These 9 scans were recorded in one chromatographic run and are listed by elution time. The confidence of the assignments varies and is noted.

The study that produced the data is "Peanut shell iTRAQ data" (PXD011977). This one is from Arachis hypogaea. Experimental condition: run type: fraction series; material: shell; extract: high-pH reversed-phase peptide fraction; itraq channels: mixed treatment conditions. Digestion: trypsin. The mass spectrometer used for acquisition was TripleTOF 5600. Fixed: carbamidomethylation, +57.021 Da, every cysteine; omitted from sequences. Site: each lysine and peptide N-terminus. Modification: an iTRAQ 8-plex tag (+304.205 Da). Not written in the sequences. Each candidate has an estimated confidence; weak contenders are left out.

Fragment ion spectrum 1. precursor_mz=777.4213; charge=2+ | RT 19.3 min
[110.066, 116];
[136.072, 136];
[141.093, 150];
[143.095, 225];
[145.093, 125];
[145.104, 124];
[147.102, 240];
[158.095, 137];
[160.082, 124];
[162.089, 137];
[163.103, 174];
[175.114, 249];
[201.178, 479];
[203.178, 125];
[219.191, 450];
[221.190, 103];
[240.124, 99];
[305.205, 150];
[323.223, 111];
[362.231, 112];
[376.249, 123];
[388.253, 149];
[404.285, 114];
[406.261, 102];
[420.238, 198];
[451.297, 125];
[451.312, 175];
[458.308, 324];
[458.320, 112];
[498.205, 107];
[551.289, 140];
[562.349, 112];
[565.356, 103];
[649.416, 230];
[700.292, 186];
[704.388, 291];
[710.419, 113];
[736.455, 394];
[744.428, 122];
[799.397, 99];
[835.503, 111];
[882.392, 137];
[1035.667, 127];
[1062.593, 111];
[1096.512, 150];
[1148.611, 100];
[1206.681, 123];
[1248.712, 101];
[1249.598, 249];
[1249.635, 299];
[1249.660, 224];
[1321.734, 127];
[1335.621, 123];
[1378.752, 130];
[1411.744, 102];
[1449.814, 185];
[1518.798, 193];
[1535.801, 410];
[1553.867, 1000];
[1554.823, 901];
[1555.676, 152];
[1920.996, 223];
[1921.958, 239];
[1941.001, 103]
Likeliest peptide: TTVEDMDLAVR
Confidence: 0.80
Runners-up: TTVEDMDIAVR 0.10
The I/L forms fit the peaks equally well.
Annotated peaks (best match): 158.10 is y1-NH3+, 406.26 is b1+, 458.31 is y4+, 704.39 is y6+, 1096.51 is b7+

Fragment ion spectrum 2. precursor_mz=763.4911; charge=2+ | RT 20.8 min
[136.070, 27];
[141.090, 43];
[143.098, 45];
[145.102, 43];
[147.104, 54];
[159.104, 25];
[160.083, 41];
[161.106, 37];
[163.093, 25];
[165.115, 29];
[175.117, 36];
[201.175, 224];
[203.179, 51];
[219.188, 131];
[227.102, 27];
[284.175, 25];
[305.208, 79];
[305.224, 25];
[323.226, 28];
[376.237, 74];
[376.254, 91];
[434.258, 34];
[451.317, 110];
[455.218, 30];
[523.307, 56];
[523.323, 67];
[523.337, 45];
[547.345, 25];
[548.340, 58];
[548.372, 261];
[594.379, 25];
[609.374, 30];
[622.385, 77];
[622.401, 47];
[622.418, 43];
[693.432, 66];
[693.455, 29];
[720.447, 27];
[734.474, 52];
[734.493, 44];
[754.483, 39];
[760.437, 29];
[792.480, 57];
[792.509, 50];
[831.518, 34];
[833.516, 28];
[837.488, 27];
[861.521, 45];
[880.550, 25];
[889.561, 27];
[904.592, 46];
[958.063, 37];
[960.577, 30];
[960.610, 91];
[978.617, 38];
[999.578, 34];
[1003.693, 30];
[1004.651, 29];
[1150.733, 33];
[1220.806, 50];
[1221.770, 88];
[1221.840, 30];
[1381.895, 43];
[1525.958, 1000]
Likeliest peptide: AFVAVSVPK
Confidence: 0.99
Monoisotopic mass: 1524.9489 Da | Bonds covered: 7 of 8 | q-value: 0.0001
Annotated peaks: 376.25 is b1+, 451.32 is y1+, 523.32 is b2+, 548.37 is y2+, 622.39 is b3+, 693.43 is b4+, 734.47 is y4+, 754.48 is precursor-H2O++, 792.48 is b5+, 861.52 is b6-H2O+, 904.59 is y6+, 960.58 is b7-H2O+, 978.62 is b7+, 1150.73 is y8+, 1525.96 is precursor+

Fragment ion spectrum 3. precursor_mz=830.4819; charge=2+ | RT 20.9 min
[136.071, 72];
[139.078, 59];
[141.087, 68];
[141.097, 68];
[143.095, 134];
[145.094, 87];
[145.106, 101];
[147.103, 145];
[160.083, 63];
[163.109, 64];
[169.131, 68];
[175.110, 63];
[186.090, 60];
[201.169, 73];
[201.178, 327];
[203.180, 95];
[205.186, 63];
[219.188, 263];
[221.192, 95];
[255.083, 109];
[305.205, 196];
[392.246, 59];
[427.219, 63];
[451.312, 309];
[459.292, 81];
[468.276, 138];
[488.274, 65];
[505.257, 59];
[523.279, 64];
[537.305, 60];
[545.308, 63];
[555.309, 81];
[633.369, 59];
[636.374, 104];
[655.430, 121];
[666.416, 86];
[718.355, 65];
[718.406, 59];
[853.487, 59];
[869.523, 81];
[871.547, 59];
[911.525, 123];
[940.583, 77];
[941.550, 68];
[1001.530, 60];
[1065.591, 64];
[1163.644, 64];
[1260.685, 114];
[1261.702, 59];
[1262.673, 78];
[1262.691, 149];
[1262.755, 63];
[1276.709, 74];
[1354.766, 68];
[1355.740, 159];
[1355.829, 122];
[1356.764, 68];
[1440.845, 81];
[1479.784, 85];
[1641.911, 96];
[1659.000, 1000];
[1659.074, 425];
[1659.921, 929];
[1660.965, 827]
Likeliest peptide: MSILSTAGSGK
Confidence: 0.90
Monoisotopic mass: 1658.9487 Da | Bonds covered: 5 of 10 | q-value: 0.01
Annotated peaks: 451.31 is y1+, 523.28 is b2+, 636.37 is b3+, 911.53 is y7+, 1065.59 is b8+

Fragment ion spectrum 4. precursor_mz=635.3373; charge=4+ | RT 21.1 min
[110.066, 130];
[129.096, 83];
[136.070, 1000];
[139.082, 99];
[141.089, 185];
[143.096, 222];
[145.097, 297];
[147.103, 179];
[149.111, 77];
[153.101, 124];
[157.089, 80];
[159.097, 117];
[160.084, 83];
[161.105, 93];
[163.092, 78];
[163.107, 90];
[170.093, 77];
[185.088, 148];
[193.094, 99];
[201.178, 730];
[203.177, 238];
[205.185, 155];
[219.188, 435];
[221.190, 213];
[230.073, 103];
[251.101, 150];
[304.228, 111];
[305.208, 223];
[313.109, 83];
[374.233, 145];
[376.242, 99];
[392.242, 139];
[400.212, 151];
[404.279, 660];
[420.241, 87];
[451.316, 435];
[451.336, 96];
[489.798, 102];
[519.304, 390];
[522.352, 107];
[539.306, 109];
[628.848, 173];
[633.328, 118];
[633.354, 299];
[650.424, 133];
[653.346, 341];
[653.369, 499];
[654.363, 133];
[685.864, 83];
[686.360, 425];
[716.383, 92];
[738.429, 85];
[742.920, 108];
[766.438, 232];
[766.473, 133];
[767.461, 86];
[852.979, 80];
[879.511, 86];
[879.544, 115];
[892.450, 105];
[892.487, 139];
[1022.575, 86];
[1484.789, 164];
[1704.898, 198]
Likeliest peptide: VNNTTGYIDYDRLEEK
Confidence: 0.90
Monoisotopic mass: 2537.3223 Da | Bonds covered: 7 of 15 | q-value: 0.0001
Annotated peaks: 404.28 is b1+, 451.32 is y1+, 489.80 is y5++, 628.85 is y7++, 686.36 is y8++, 716.38 is b4-NH3+, 1484.79 is y9+, 1704.90 is y11+

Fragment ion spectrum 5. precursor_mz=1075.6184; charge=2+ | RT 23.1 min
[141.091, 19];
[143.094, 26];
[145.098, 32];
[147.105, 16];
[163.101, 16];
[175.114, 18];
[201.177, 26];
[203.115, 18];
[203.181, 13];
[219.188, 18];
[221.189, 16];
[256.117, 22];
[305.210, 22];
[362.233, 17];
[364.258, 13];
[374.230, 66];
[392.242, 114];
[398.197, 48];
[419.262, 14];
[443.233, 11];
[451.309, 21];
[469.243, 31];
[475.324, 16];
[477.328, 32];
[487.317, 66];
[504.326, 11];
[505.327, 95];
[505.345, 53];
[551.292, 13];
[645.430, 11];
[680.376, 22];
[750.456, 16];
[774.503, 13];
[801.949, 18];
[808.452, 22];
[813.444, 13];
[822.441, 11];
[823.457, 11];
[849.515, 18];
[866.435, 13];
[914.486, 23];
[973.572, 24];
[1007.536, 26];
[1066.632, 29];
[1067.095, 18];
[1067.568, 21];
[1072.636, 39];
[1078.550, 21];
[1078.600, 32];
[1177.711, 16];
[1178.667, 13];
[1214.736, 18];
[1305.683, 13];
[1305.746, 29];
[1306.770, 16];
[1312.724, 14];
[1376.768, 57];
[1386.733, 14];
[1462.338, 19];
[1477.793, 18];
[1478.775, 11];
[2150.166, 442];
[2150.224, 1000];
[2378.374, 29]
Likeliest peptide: SLPATAQVAAQQGTYLAR
Confidence: 0.90
Monoisotopic mass: 2149.1798 Da | Bonds covered: 8 of 17 | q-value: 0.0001
Annotated peaks: 364.26 is a1+, 392.24 is b1+, 477.33 is a2+, 487.32 is b2-H2O+, 505.33 is b2+, 680.38 is y6+, 973.57 is b7+, 1007.54 is y9+, 1067.10 is precursor-NH3++, 1072.64 is b8+, 1078.55 is y10+, 1305.68 is y12+, 1477.79 is y14+

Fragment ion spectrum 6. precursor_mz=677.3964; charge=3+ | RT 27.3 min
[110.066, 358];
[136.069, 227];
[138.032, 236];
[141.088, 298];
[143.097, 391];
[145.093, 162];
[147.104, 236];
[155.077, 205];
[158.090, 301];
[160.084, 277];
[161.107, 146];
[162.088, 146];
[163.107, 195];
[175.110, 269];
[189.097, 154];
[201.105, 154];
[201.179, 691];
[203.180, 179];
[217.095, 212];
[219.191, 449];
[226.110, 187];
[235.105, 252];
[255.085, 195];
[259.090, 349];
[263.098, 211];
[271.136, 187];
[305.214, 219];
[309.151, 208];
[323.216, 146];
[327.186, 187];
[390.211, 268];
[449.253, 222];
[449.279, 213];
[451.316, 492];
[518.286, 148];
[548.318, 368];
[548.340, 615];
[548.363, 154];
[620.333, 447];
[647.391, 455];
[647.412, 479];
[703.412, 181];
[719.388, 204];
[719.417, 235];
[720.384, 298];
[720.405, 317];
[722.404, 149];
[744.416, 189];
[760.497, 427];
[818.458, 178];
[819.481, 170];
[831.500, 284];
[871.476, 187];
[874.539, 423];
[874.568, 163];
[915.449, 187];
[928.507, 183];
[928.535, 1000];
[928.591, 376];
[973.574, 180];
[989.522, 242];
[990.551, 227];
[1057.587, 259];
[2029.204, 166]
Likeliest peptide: SGVVLNVEPGATVLGGTR
Confidence: 0.90
Monoisotopic mass: 2029.1475 Da | Bonds covered: 9 of 17 | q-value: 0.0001
Annotated peaks: 158.09 is y1-NH3+, 305.21 is whole tag, 390.21 is y4+, 449.28 is b2+, 548.34 is b3+, 647.41 is b4+, 703.41 is y7+, 760.50 is b5+, 874.54 is b6+, 928.54 is y10+, 1057.59 is y11+

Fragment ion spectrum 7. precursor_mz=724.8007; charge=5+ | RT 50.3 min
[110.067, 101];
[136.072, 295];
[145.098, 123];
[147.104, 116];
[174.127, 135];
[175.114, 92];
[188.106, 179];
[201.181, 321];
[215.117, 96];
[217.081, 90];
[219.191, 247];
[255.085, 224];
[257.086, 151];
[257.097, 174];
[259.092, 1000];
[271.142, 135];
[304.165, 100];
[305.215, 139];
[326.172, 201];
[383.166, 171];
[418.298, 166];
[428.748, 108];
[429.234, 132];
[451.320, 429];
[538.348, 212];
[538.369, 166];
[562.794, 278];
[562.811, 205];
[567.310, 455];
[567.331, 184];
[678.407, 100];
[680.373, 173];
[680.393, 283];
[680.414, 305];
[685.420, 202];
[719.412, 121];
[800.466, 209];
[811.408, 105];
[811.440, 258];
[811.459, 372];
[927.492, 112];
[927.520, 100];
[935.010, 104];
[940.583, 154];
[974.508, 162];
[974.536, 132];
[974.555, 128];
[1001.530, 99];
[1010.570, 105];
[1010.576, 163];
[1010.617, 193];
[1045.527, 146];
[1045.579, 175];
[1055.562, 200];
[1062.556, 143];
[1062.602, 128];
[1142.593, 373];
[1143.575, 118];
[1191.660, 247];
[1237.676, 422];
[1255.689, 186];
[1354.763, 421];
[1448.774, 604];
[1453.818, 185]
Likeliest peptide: IWDHAAGSIVVTEAGGIVTDAAGNPLDFSK
Confidence: 0.90
Monoisotopic mass: 3618.9143 Da | Bonds covered: 14 of 29 | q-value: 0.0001
Annotated peaks: 305.22 is whole tag, 326.17 is internal PLD, 418.30 is b1+, 429.23 is internal VVTE, 451.32 is y1+, 538.35 is y2+, 562.79 is b8-H2O++, 562.81 is y7++, 685.42 is y3+, 719.41 is b3+, 811.41 is y13-NH3++, 927.49 is b5+, 935.01 is b16++, 1010.58 is y6+, 1055.56 is b7+, 1142.59 is b8+, 1237.68 is b9-H2O+, 1255.69 is b9+, 1354.76 is b10+, 1453.82 is b11+

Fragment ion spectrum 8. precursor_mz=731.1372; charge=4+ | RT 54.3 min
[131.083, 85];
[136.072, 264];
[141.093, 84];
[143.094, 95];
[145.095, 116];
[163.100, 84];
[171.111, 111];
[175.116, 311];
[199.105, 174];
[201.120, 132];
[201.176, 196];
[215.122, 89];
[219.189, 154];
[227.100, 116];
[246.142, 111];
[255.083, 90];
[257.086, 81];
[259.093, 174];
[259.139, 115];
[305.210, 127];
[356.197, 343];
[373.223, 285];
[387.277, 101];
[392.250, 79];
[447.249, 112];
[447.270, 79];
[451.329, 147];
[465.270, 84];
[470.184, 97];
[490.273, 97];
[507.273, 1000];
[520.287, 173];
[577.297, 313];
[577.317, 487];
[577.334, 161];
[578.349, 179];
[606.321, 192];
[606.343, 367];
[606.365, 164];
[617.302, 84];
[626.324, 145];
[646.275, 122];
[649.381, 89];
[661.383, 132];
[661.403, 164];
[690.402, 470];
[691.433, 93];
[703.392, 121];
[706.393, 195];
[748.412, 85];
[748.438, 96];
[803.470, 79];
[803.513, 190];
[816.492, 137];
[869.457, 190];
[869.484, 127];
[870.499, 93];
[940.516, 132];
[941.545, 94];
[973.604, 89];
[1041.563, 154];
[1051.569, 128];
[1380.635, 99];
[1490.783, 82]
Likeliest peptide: SDVPIIEPEMPNGANGLIFGFPM[Oxidation]R
Confidence: 0.55
Runners-up: SDVPIIEPEM[Oxidation]PNGANGLIFGFPMR 0.35
Localization is not certain.
Annotated peaks (best match): 175.12 is y1+, 356.20 is internal ANGL, 392.25 is b1+, 507.27 is b2+, 578.35 is a3+, 606.34 is b3+, 703.39 is b4+, 816.49 is b5+

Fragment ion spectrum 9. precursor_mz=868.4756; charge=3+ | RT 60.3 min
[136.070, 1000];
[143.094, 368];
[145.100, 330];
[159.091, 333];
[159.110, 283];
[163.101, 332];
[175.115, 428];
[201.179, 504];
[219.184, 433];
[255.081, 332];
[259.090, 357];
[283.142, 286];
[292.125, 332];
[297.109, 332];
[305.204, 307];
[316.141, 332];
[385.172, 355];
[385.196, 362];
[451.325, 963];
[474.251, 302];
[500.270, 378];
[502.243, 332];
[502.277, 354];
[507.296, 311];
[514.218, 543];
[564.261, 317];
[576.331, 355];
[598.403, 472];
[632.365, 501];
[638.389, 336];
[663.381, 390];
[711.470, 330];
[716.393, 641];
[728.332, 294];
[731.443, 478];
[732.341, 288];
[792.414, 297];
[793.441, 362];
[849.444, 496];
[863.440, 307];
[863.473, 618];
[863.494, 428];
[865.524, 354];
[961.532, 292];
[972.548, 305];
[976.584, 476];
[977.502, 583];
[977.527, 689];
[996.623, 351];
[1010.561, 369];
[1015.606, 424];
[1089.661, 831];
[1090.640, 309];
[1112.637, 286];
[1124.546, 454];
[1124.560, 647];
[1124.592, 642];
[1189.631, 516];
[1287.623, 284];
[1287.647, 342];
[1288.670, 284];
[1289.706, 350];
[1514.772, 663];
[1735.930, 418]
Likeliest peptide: DGVSEGQFYQVLLFELDAIR
Confidence: 0.90
Monoisotopic mass: 2602.3586 Da | Bonds covered: 9 of 19 | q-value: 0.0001
Annotated peaks: 576.33 is b3+, 716.39 is y6+, 792.41 is b5+, 849.44 is b6+, 863.47 is y7+, 977.50 is b7+, 1124.55 is b8+, 1287.62 is b9+, 1514.77 is b11+